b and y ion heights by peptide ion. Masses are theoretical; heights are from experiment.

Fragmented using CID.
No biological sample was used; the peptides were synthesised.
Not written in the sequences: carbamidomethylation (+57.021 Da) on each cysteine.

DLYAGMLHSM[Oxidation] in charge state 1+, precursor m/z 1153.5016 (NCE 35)
390.144 23 = y3; 463.219 1 = b4;
503.228 9 = y4; 520.240 4 = b5;
634.269 4 = y5; 651.281 12 = b6;
691.290 19 = y6; 762.327 20 = y7;
764.365 25 = b7; 901.424 100 = b8;
925.391 16 = y8; 988.456 84 = b9;
1038.475 31 = y9

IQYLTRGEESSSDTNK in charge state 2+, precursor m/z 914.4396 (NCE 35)
261.156 3 = y2; 362.203 38 = y3;
405.213 18 = b3; 477.230 8 = y4;
518.297 4 = b4; 564.262 17 = y5;
589.296 3 = b10^2; 605.271 1 = y11^2;
619.345 3 = b5; 632.812 3 = b11^2;
651.294 20 = y6; 676.328 3 = b12^2;
712.337 7 = y13^2; 733.842 3 = b13^2;
738.326 59 = y7; 775.446 48 = b6;
784.365 8 = b14^2; 793.868 41 = y14^2;
832.468 17 = b7; 841.387 8 = b15^2;
857.898 11 = y15^2; 867.369 34 = y8;
961.510 58 = b8; 996.412 4 = y9;
1053.433 27 = y10; 1090.553 83 = b9;
1177.585 32 = b10; 1209.534 7 = y11;
1264.617 30 = b11; 1310.582 14 = y12;
1351.649 18 = b12; 1423.666 11 = y13;
1466.676 100 = b13; 1567.724 20 = b14;
1586.729 17 = y14; 1681.766 14 = b15

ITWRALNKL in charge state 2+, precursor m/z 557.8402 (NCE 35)
215.139 10 = b2; 244.166 3 = y4^2;
260.197 9 = y2; 279.163 5 = b4^2;
279.684 3 = y5^2; 314.682 5 = b5^2;
371.224 19 = b6^2; 374.240 9 = y3;
401.218 24 = b3; 428.245 10 = b7^2;
450.774 16 = y7^2; 487.324 16 = y4;
492.293 91 = b8^2; 501.298 100 = y8^2;
557.319 7 = b4; 628.357 14 = b5;
714.462 12 = y6; 741.441 45 = b6;
855.484 45 = b7; 900.541 22 = y7;
983.578 14 = b8; 1001.589 9 = y8

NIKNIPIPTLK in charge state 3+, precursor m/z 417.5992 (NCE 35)
228.134 7 = b2; 229.652 20 = y4^2;
292.182 9 = b5^2; 334.721 58 = y6^2;
340.708 78 = b6^2; 356.229 3 = b3;
361.245 1 = y3; 391.263 1 = y7^2;
397.250 40 = b7^2; 458.297 100 = y4;
470.272 11 = b4; 512.332 12 = y9^2;
568.874 3 = y10^2; 571.381 8 = y5;
583.356 36 = b5; 668.434 44 = y6;
680.409 1 = b6; 793.493 6 = b7

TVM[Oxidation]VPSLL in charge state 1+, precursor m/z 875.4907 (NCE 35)
348.159 10 = b3; 429.271 94 = y4;
447.227 20 = b4; 528.339 12 = y5;
544.280 7 = b5; 631.312 4 = b6;
675.375 31 = y6; 744.396 100 = b7